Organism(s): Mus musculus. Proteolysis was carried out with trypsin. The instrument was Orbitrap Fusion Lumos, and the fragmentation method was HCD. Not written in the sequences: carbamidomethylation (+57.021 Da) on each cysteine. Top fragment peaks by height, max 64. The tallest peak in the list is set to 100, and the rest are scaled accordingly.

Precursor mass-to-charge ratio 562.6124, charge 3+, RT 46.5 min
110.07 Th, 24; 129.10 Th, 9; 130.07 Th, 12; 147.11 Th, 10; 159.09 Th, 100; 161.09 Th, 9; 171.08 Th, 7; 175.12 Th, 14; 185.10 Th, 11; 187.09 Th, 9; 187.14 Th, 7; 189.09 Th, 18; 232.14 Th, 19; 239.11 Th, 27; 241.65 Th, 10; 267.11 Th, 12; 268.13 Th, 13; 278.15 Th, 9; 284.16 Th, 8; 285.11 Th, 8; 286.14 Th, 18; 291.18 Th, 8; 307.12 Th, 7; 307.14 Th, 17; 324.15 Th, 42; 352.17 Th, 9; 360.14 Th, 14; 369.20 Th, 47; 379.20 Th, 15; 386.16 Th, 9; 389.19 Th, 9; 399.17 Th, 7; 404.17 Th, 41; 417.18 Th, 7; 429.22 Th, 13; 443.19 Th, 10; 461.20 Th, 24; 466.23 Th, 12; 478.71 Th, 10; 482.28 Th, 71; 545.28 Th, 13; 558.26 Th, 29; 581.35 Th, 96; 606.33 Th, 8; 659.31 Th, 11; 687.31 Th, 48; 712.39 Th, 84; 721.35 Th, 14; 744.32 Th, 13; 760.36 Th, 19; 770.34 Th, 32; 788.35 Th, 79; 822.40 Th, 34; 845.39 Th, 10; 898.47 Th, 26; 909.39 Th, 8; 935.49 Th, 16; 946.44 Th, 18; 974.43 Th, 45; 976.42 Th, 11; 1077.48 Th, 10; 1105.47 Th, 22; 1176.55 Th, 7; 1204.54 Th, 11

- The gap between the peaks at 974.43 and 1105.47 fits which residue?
  Between the peaks lies a gap of 131.04, matching methionine (M), for which the residue mass is 131.04.

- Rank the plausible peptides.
  RNSAEETWMVIHGR
Confidence: very high
Other contenders: none close

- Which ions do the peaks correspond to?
  m/z 110.07: immonium H
m/z 159.09: immonium W
m/z 175.12: y1
m/z 185.10: y3(2+)
m/z 232.14: y2
m/z 241.65: y4(2+)
m/z 291.18: y5(2+)
m/z 352.17: y3-NH3
m/z 360.14: int(EET)
m/z 369.20: y3
m/z 399.17: int(ETW-H2O)
m/z 417.18: int(ETW)
m/z 429.22: b4
m/z 478.71: b8-H2O(2+)
m/z 482.28: y4
m/z 558.26: b5
m/z 581.35: y5
m/z 659.31: b11(2+)
m/z 687.31: b6
m/z 712.39: y6
m/z 760.36: a7
m/z 770.34: b7-H2O
m/z 788.35: b7
m/z 898.47: y7
m/z 946.44: a8
m/z 974.43: b8
m/z 1077.48: a9
m/z 1105.47: b9
m/z 1176.55: a10
m/z 1204.54: b10

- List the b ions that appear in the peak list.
  b4, b5, b6, b7, b8, b9, b10 and b11.

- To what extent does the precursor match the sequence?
  That is an error of +3.0 ppm, since the calculated m/z is 562.6107.